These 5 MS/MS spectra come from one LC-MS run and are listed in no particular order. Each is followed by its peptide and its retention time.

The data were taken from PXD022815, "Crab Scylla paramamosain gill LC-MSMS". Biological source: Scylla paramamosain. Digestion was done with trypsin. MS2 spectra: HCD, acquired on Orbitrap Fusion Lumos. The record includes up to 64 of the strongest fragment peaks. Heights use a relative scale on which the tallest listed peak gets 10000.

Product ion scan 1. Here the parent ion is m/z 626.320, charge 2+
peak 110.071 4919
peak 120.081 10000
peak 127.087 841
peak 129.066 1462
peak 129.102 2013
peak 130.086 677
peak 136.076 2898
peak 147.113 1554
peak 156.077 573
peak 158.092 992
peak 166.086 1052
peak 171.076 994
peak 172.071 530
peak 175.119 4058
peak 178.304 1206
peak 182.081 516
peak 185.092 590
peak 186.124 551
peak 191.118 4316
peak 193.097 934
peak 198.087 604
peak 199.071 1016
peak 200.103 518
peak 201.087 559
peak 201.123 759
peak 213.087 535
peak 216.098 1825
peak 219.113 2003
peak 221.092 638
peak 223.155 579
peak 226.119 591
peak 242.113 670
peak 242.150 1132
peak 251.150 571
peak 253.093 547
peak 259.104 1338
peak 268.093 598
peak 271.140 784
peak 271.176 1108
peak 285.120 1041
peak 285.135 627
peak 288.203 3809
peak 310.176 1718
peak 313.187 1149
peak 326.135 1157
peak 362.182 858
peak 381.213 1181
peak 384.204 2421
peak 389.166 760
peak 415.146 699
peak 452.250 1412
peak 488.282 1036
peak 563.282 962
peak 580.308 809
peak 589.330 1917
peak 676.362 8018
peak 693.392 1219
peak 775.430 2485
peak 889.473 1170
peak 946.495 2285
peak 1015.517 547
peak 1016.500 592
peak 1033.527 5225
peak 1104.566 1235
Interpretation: FASGNVSTAEIR (0.99)
Assigned peaks: immonium F = 120.081 | y1-NH3 = 158.092 | GN internal = 172.071 | y1 = 175.119 | a2 = 191.118 | ASG-H2O internal = 198.087 | AE internal = 201.087 | ASG internal = 216.098 | b2 = 219.113 | SGN internal = 259.104 | GNV internal = 271.140 | y2-NH3 = 271.176 | y2 = 288.203 | STAE internal = 389.166 | y4 = 488.282 | y5 = 589.330 | y6 = 676.362 | y7 = 775.430 | y8 = 889.473 | y9 = 946.495 | y10-H2O = 1015.517 | y10-NH3 = 1016.500 | y10 = 1033.527 | y11 = 1104.566
Eluted at 20.4 min

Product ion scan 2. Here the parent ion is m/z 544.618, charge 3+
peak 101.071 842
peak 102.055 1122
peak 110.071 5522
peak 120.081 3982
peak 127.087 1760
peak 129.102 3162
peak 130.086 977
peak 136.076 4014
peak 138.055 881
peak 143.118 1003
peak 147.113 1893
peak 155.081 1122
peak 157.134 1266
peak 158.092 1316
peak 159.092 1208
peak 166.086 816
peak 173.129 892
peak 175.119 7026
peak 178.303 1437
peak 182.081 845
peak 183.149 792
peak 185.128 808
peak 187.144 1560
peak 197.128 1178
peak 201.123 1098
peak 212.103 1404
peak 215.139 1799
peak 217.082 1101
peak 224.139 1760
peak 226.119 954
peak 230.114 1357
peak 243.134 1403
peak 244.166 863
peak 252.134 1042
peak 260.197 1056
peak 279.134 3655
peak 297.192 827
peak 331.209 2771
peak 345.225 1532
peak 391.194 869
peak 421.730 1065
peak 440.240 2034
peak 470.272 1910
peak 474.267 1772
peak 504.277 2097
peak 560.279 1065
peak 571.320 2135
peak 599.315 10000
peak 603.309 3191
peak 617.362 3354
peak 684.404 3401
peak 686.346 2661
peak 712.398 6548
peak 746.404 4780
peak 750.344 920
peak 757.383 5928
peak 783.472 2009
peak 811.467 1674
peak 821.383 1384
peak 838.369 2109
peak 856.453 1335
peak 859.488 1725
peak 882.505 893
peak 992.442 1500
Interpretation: RALEELVAM[Oxidation]EEAVR (0.99)
Assigned peaks: immonium E = 102.055 | y1-NH3 = 158.092 | y1 = 175.119 | y3 = 345.225 | b4 = 470.272 | y4 = 474.267 | a5 = 571.320 | b5 = 599.315 | y5 = 603.309 | a6 = 684.404 | y6-CH4SO = 686.346 | b6 = 712.398 | y6 = 750.344 | y7-CH4SO = 757.383 | a7 = 783.472 | b7 = 811.467 | y7 = 821.383 | y8-CH4SO = 856.453 | b8 = 882.505
Eluted at 31.1 min

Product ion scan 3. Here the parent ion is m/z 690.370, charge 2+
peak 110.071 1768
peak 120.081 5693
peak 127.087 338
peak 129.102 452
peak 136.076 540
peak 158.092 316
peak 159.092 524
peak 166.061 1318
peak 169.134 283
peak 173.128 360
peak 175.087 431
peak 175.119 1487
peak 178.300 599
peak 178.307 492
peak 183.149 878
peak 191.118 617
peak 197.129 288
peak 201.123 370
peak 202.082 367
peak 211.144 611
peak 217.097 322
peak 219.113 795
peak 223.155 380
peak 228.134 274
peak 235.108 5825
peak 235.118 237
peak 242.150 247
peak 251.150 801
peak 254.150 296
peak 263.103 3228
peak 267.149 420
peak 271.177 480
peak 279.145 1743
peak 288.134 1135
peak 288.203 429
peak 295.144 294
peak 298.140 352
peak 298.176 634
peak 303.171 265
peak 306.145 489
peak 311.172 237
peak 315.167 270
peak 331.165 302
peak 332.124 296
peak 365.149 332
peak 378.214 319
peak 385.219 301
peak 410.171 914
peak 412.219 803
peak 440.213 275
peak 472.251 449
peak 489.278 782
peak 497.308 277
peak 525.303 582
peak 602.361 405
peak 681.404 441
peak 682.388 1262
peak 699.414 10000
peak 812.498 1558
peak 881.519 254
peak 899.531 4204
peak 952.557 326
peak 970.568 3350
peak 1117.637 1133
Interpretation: DFFASLPISNLR (0.99)
Assigned peaks: immonium F = 120.081 | y1-NH3 = 158.092 | SL-CO internal = 173.128 | y1 = 175.119 | LP-CO internal = 183.149 | FA-CO internal = 191.118 | SL internal = 201.123 | SN internal = 202.082 | LP internal = 211.144 | FA internal = 219.113 | NL internal = 228.134 | a2 = 235.108 | b2 = 263.103 | FF-CO internal = 267.149 | y2-NH3 = 271.177 | FAS-H2O internal = 288.134 | y2 = 288.203 | FF internal = 295.144 | SLP internal = 298.176 | FAS internal = 306.145 | ISN internal = 315.167 | y3-NH3 = 385.219 | b3 = 410.171 | PISN internal = 412.219 | y4-NH3 = 472.251 | y4 = 489.278 | PISNL internal = 525.303 | y5 = 602.361 | y6-H2O = 681.404 | y6-NH3 = 682.388 | y6 = 699.414 | y7 = 812.498 | y8-H2O = 881.519 | y8 = 899.531 | y9-H2O = 952.557 | y9 = 970.568 | y10 = 1117.637
Eluted at 58.9 min

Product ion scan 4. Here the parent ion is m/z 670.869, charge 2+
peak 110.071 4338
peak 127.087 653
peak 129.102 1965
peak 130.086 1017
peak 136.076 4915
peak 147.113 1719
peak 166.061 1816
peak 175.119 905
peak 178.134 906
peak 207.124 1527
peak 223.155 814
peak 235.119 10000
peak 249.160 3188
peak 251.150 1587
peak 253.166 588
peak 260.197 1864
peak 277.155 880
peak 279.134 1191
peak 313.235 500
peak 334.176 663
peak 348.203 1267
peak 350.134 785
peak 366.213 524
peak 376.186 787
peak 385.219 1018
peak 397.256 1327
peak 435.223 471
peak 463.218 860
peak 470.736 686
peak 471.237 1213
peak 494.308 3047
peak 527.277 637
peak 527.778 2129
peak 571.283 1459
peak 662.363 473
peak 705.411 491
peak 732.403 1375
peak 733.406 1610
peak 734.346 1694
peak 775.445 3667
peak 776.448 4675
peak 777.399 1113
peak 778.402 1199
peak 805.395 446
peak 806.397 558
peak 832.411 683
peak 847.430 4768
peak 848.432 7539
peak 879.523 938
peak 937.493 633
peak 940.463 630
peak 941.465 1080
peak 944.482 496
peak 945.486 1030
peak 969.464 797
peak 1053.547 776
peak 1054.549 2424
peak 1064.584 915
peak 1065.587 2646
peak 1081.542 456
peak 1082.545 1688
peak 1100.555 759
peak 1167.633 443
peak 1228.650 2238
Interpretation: IYGEIRDPHLK (0.99)
Assigned peaks: immonium H = 110.071 | y1-H2O = 129.102 | y1-NH3 = 130.086 | immonium Y = 136.076 | y1 = 147.113 | a2 = 249.160 | y2 = 260.197 | b2 = 277.155 | b3 = 334.176 | PHL internal = 348.203 | YGE internal = 350.134 | IRD internal = 385.219 | y3 = 397.256 | a4 = 435.223 | b4 = 463.218 | y4 = 494.308 | precursor-NH3++ = 662.363 | b6 = 732.403 | b7 = 847.430 | b8 = 944.482 | a9 = 1053.547 | y9 = 1064.584 | b9 = 1081.542
Eluted at 15.9 min

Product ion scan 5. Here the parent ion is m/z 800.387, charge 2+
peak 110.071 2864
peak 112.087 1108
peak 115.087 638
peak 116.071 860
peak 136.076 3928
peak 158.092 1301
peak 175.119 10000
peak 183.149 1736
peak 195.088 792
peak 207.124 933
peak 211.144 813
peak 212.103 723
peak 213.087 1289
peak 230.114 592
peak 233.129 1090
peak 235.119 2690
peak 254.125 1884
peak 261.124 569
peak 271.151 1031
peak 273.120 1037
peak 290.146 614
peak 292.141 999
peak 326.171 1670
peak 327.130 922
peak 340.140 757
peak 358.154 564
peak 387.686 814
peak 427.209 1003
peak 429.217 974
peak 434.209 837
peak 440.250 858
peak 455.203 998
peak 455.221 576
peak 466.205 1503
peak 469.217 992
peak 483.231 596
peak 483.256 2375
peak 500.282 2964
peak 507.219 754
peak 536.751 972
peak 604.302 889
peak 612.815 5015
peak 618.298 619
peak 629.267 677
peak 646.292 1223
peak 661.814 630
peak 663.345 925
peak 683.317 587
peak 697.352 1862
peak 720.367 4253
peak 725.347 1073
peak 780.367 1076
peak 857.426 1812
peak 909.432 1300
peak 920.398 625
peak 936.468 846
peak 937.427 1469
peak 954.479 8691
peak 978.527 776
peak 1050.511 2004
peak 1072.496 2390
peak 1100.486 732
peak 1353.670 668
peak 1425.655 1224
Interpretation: YPDNRPHGYPLDR (0.99)
Assigned peaks: immonium H = 110.071 | immonium R-NH3 = 112.087 | immonium Y = 136.076 | y1-NH3 = 158.092 | y1 = 175.119 | PL-CO internal = 183.149 | HG internal = 195.088 | PH-CO internal = 207.124 | PL internal = 211.144 | PD internal = 213.087 | a2 = 233.129 | PH internal = 235.119 | b2 = 261.124 | NR internal = 271.151 | y2-NH3 = 273.120 | y2 = 290.146 | PHG internal = 292.141 | PLD internal = 326.171 | PDN internal = 327.130 | HGY internal = 358.154 | y7++ = 429.217 | PHGY internal = 455.203 | b8++ = 469.217 | PDNR internal = 483.231 | y4-NH3 = 483.256 | y4 = 500.282 | y10-NH3++ = 604.302 | y10++ = 612.815 | a5 = 618.298 | b5-NH3 = 629.267 | b5 = 646.292 | y11-NH3++ = 661.814 | y5 = 663.345 | y6 = 720.367 | y7 = 857.426 | a8 = 909.432 | b8-NH3 = 920.398 | y8-H2O = 936.468 | b8 = 937.427 | y8 = 954.479 | a9 = 1072.496 | b9 = 1100.486 | b12 = 1425.655
Eluted at 14.9 min